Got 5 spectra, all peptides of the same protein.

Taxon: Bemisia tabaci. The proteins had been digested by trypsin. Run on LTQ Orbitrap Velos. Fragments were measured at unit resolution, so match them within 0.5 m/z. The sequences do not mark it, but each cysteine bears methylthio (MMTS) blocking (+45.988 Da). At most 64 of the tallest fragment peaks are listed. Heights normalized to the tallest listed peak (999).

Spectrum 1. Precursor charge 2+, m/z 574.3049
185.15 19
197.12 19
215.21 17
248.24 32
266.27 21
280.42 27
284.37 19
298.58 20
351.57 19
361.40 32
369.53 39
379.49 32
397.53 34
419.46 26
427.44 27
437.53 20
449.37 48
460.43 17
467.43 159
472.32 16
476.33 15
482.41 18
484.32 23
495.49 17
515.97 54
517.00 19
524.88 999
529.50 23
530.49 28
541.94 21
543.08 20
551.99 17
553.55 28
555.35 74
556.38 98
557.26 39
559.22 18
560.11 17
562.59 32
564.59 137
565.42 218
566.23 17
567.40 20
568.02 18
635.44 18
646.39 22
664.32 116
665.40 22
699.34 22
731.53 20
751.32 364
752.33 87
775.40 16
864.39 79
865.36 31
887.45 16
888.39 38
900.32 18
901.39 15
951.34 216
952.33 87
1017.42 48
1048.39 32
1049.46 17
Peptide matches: {"VPSISSQSQSK": 0.90}
Identified fragments:
185.15 19 ?
197.12 19 ?
215.21 17 ?
248.24 32 ?
266.27 21 b3-H2O
280.42 27 ?
284.37 19 ?
298.58 20 ?
351.57 19 ?
361.40 32 ?
369.53 39 ?
379.49 32 ?
397.53 34 ?
419.46 26 ?
427.44 27 ?
437.53 20 ?
449.37 48 y4
460.43 17 ?
467.43 159 y9-H2O++
472.32 16 ?
476.33 15 ?
482.41 18 ?
484.32 23 b5
495.49 17 ?
515.97 54 ?
517.00 19 ?
524.88 999 y10++
529.50 23 ?
530.49 28 ?
541.94 21 ?
543.08 20 ?
551.99 17 ?
553.55 28 ?
555.35 74 ?
556.38 98 ?
557.26 39 ?
559.22 18 ?
560.11 17 ?
562.59 32 ?
564.59 137 ?
565.42 218 prec-H2O++
566.23 17 ?
567.40 20 ?
568.02 18 ?
635.44 18 ?
646.39 22 y6-H2O
664.32 116 y6
665.40 22 y6 13C
699.34 22 b7
731.53 20 ?
751.32 364 y7
752.33 87 y7 13C
775.40 16 ?
864.39 79 y8
865.36 31 y8 13C
887.45 16 ?
888.39 38 ?
900.32 18 ?
901.39 15 ?
951.34 216 y9
952.33 87 y9 13C
1017.42 48 ?
1048.39 32 y10
1049.46 17 y10 13C

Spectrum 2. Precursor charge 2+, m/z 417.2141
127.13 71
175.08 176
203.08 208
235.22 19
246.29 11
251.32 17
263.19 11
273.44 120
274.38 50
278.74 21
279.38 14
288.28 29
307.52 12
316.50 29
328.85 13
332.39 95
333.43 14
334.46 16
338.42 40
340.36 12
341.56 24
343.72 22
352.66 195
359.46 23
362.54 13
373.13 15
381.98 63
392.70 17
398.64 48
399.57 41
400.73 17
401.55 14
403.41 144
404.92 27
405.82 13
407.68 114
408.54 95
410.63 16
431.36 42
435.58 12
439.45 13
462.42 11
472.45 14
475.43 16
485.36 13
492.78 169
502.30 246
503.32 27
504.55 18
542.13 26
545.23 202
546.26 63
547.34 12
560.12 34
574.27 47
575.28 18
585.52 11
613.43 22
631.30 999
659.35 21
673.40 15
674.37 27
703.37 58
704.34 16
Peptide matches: {"AMEVEVR": 0.99}
Identified fragments:
127.13 71 ?
175.08 176 y1 or a2
203.08 208 b2
235.22 19 ?
246.29 11 ?
251.32 17 ?
263.19 11 ?
273.44 120 ?
274.38 50 ?
278.74 21 ?
279.38 14 ?
288.28 29 ?
307.52 12 ?
316.50 29 ?
328.85 13 ?
332.39 95 b3
333.43 14 ?
334.46 16 ?
338.42 40 ?
340.36 12 ?
341.56 24 ?
343.72 22 ?
352.66 195 ?
359.46 23 ?
362.54 13 ?
373.13 15 ?
381.98 63 ?
392.70 17 ?
398.64 48 ?
399.57 41 ?
400.73 17 ?
401.55 14 ?
403.41 144 y3
404.92 27 ?
405.82 13 ?
407.68 114 ?
408.54 95 ?
410.63 16 ?
431.36 42 b4
435.58 12 ?
439.45 13 ?
462.42 11 ?
472.45 14 ?
475.43 16 ?
485.36 13 ?
492.78 169 ?
502.30 246 y4
503.32 27 y4 13C
504.55 18 ?
542.13 26 b5-H2O
545.23 202 ?
546.26 63 ?
547.34 12 ?
560.12 34 b5
574.27 47 ?
575.28 18 ?
585.52 11 ?
613.43 22 y5-H2O
631.30 999 y5
659.35 21 b6
673.40 15 ?
674.37 27 ?
703.37 58 ?
704.34 16 ?

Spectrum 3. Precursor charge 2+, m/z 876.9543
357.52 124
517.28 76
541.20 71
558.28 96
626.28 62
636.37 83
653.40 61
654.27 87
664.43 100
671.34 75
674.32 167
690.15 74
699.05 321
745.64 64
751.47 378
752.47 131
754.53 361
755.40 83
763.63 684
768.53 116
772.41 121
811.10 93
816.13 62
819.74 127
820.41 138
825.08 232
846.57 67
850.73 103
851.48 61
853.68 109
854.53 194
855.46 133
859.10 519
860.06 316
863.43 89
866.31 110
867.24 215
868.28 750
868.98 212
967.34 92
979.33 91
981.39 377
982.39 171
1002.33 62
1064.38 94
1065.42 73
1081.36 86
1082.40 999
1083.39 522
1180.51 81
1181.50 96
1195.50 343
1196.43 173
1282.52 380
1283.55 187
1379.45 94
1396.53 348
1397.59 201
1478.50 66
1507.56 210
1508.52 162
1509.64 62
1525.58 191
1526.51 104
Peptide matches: {"NLENSLTTESFLEKK": 0.99}
Identified fragments:
357.52 124 ?
517.28 76 y4
541.20 71 b5-NH3
558.28 96 ?
626.28 62 ?
636.37 83 ?
653.40 61 ?
654.27 87 b6-NH3
664.43 100 y5
671.34 75 b6
674.32 167 ?
690.15 74 ?
699.05 321 y12++
745.64 64 ?
751.47 378 y6
752.47 131 y6 13C
754.53 361 ?
755.40 83 ?
763.63 684 y13++
768.53 116 ?
772.41 121 ?
811.10 93 ?
816.13 62 ?
819.74 127 y14++
820.41 138 ?
825.08 232 ?
846.57 67 ?
850.73 103 ?
851.48 61 ?
853.68 109 ?
854.53 194 ?
855.46 133 ?
859.10 519 ?
860.06 316 ?
863.43 89 ?
866.31 110 ?
867.24 215 ?
868.28 750 prec-H2O++
868.98 212 ?
967.34 92 ?
979.33 91 ?
981.39 377 y8
982.39 171 y8 13C
1002.33 62 b9
1064.38 94 y9-H2O
1065.42 73 ?
1081.36 86 ?
1082.40 999 y9
1083.39 522 y9 13C
1180.51 81 ?
1181.50 96 ?
1195.50 343 y10
1196.43 173 y10 13C
1282.52 380 y11
1283.55 187 y11 13C
1379.45 94 ?
1396.53 348 y12
1397.59 201 y12 13C
1478.50 66 b13
1507.56 210 y13-H2O
1508.52 162 y13-H2O 13C
1509.64 62 ?
1525.58 191 y13
1526.51 104 y13 13C

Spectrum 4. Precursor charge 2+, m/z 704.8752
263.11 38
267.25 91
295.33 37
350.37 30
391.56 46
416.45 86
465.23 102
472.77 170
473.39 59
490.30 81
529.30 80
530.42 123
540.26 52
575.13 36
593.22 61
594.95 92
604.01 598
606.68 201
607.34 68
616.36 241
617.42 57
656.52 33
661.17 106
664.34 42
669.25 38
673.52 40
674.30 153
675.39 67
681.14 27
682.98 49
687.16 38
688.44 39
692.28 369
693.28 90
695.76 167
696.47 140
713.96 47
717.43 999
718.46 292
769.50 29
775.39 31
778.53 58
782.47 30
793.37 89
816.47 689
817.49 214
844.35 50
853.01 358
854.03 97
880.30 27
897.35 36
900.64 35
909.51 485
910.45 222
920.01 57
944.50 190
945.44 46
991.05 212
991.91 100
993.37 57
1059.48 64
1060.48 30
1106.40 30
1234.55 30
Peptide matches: {"SDFDKVTSLLQR": 0.99}
Identified fragments:
263.11 38 ?
267.25 91 ?
295.33 37 ?
350.37 30 ?
391.56 46 ?
416.45 86 ?
465.23 102 b4
472.77 170 y8++
473.39 59 ?
490.30 81 ?
529.30 80 y4
530.42 123 y9++
540.26 52 ?
575.13 36 b5-H2O
593.22 61 b5
594.95 92 y10-H2O++
604.01 598 y10++
606.68 201 ?
607.34 68 ?
616.36 241 y5
617.42 57 y5 13C
656.52 33 ?
661.17 106 ?
664.34 42 a6
669.25 38 ?
673.52 40 ?
674.30 153 b6-H2O
675.39 67 ?
681.14 27 ?
682.98 49 ?
687.16 38 ?
688.44 39 ?
692.28 369 b6
693.28 90 b6 13C
695.76 167 prec-H2O++
696.47 140 ?
713.96 47 ?
717.43 999 y6
718.46 292 y6 13C
769.50 29 ?
775.39 31 b7-H2O
778.53 58 ?
782.47 30 ?
793.37 89 b7
816.47 689 y7
817.49 214 y7 13C
844.35 50 ?
853.01 358 ?
854.03 97 ?
880.30 27 b8
897.35 36 ?
900.64 35 ?
909.51 485 ?
910.45 222 ?
920.01 57 ?
944.50 190 y8
945.44 46 y8 13C
991.05 212 ?
991.91 100 ?
993.37 57 b9
1059.48 64 ?
1060.48 30 ?
1106.40 30 ?
1234.55 30 b11

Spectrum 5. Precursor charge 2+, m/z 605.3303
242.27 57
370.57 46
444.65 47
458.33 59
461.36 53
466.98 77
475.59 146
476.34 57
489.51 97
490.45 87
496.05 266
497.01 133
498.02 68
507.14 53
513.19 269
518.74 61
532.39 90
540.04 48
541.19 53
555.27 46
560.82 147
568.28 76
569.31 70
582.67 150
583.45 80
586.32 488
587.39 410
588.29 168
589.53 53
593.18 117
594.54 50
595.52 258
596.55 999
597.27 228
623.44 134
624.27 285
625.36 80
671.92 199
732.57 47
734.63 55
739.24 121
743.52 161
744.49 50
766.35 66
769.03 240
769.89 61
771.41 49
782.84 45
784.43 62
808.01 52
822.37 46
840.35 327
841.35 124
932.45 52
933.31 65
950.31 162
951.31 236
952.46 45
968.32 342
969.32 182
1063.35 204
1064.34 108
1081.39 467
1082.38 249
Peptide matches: {"KLQTDYNSLK": 0.99}
Identified fragments:
242.27 57 ?
370.57 46 ?
444.65 47 ?
458.33 59 ?
461.36 53 ?
466.98 77 ?
475.59 146 b8++ or y8-H2O++
476.34 57 ?
489.51 97 ?
490.45 87 ?
496.05 266 ?
497.01 133 ?
498.02 68 ?
507.14 53 ?
513.19 269 ?
518.74 61 ?
532.39 90 b9++ or y9-H2O++
540.04 48 ?
541.19 53 y9++
555.27 46 ?
560.82 147 ?
568.28 76 b5-H2O
569.31 70 ?
582.67 150 ?
583.45 80 ?
586.32 488 b5
587.39 410 ?
588.29 168 ?
589.53 53 ?
593.18 117 ?
594.54 50 ?
595.52 258 ?
596.55 999 prec-H2O++
597.27 228 ?
623.44 134 ?
624.27 285 y5
625.36 80 y5 13C
671.92 199 ?
732.57 47 ?
734.63 55 ?
739.24 121 y6
743.52 161 ?
744.49 50 ?
766.35 66 ?
769.03 240 ?
769.89 61 ?
771.41 49 ?
782.84 45 ?
784.43 62 ?
808.01 52 ?
822.37 46 y7-H2O
840.35 327 y7
841.35 124 y7 13C
932.45 52 b8-H2O
933.31 65 b8-NH3
950.31 162 b8
951.31 236 y8-NH3
952.46 45 y8-NH3 13C
968.32 342 y8
969.32 182 y8 13C
1063.35 204 b9
1064.34 108 b9 13C
1081.39 467 y9
1082.38 249 y9 13C

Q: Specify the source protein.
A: Elongation factor 1 beta central acidic region eukaryote domain-containing protein (BEMITA_LOCUS4013, A0A9P0A635).

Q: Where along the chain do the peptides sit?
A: VPSISSQSQSK (32-42), KLQTDYNSLK (83-92), SDFDKVTSLLQR (93-104), NLENSLTTESFLEKK (111-125), AMEVEVR (195-201).

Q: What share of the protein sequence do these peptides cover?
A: The covered part amounts to 55 of 258 residues (21%).